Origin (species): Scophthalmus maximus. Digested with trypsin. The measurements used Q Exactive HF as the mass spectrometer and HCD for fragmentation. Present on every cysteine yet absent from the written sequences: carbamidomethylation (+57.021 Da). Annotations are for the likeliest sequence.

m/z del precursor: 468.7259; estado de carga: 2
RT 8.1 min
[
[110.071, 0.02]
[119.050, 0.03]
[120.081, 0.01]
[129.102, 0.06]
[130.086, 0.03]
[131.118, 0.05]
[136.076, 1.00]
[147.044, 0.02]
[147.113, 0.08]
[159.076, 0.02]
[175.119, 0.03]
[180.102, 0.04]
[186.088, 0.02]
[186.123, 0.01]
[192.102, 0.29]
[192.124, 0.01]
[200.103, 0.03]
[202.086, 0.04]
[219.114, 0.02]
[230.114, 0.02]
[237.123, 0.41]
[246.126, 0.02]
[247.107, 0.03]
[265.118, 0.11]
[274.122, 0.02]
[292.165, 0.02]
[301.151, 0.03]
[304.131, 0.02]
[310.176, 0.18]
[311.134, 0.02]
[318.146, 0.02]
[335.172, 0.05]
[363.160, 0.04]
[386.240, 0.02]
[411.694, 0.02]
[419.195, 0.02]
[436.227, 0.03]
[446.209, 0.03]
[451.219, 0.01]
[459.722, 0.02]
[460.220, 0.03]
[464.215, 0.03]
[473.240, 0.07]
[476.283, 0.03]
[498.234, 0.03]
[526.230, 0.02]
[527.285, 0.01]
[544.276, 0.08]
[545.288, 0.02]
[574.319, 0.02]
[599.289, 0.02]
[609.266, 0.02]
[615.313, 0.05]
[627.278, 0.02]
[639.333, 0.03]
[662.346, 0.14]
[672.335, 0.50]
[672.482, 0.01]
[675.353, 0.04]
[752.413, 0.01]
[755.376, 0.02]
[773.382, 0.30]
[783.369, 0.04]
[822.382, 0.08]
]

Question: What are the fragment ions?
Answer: y1 147.113; y2 310.176; y3 473.240; y4 544.276; y5 615.313; y6 672.335; y7 773.382; b2 265.118; b5 464.215; b6 627.278; y1-H2O 129.102; y1-NH3 130.086; y2-H2O 292.165; y7-H2O 755.376; b2-H2O 247.107; b3-H2O 304.131; b6-H2O 609.266; a2 237.123; prec-H2O++ 459.722; internal-TG 159.076; internal-GAA 200.103; internal-TGA 230.114; internal-TGAA 301.151; imm. Y 136.076

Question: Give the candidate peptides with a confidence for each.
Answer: YTGAAYYK
Est. probability: 0.99

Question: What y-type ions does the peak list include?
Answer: y1, y2, y3, y4, y5, y6 and y7.